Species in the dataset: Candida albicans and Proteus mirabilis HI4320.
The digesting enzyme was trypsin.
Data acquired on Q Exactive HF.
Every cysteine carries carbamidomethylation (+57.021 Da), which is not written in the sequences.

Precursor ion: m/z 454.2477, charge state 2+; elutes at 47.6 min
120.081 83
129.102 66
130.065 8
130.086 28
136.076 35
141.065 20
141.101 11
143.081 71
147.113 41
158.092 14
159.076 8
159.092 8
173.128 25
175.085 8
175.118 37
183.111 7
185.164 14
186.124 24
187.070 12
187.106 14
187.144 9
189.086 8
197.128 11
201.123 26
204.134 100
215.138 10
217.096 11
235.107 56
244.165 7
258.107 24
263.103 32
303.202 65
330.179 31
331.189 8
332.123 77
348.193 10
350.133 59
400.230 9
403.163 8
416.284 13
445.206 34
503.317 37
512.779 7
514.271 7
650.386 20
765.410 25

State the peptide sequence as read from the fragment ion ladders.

The precursor at m/z 454.2477 with charge 2+ has a neutral mass of 906.481 Da.

y series, reading in from the C-terminus, initial value water plus a proton (19.018):
y1 147.113: +128.095 = K
y2 204.134: +57.021 = G
y3 303.202: +99.068 = V
y4 416.284: +113.082 = L/I
y5 503.317: +87.033 = S
y6 650.386: +147.069 = F
y7 765.410: +115.024 = D
How far from the last y ion to MH+? 142.08 = a mass that would fit A + A

b series | from N-terminus | start H+ (1.007):
b2 143.081: +142.074 = a mass that would fit A + A
b3 258.107: +115.026 = D

The steps fix [gap 142.074]DFSLVGK, where a mass stands for residues that they leave open. L is written for L/I.

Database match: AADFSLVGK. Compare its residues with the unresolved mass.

AA accounts for the 142.074 gap (calc. 142.074).
Total: 906.481 Da calculated, 906.481 Da from the precursor.

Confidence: confident, 99%
Peak assignments:
- F immonium, 120.081
- y1-H2O, 129.102
- y1-NH3, 130.086
- b2, 143.081
- y1, 147.113
- int AD-CO, 159.076
- int SL-CO, 173.128
- int SL-H2O, 183.111
- y2-H2O, 186.124
- int AD, 187.070
- y2-NH3, 187.106
- int SL, 201.123
- y2, 204.134
- int FS-H2O, 217.096
- int FS, 235.107
- b3, 258.107
- int DF, 263.103
- y3, 303.202
- int FSL-H2O, 330.179
- int DFS-H2O, 332.123
- int FSL, 348.193
- int DFS, 350.133
- y4, 416.284
- y5, 503.317
- y6, 650.386
- y7, 765.410